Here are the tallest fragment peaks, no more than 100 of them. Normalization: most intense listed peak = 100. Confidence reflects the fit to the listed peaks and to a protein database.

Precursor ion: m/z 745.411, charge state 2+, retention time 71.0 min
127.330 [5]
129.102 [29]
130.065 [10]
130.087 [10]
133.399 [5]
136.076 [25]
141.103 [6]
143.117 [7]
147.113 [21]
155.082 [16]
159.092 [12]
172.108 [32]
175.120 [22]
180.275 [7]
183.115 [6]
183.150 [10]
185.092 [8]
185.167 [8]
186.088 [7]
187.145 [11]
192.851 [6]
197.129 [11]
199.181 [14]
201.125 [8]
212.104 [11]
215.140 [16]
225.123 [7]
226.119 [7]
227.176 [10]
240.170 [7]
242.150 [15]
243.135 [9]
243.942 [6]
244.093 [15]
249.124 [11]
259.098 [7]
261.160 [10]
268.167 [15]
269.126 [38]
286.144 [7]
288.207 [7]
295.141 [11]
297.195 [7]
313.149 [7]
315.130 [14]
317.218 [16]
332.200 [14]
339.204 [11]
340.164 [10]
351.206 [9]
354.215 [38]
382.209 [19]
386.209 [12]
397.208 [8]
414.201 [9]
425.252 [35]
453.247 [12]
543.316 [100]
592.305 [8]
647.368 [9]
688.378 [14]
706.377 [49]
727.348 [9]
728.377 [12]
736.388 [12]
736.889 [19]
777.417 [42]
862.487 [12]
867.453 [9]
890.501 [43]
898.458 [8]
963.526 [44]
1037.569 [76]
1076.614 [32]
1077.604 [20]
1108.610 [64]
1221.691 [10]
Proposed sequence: GGPGLAFIAYPEGIK
Match confidence: 0.99
Theoretical neutral mass: 1488.7977 Da | Share of listed intensity explained: 57% | Bond coverage: 10 of 14 | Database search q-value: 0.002 | Order not fixed by the main ion series: G1-P3, P11-E12, G13-I14
Explained peaks:
147.113: y1
317.218: y3
543.316: y5
706.377: y6
777.417: y7
890.501: y8
1037.569: y9
1108.610: y10
1221.691: y11
212.104: b3
269.126: b4
382.209: b5
453.247: b6
129.102: y1-H2O
130.087: y1-NH3
354.215: a5
425.252: a6
736.889: precursor-NH3^2+
155.082: internal GP
242.150: internal GLA
261.160: internal FI
268.167: internal PGL
332.200: internal LAF
339.204: internal PGLA
397.208: internal PEGI
136.076: immonium Y

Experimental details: The digesting enzyme was trypsin. MS instrument: Orbitrap Fusion Lumos.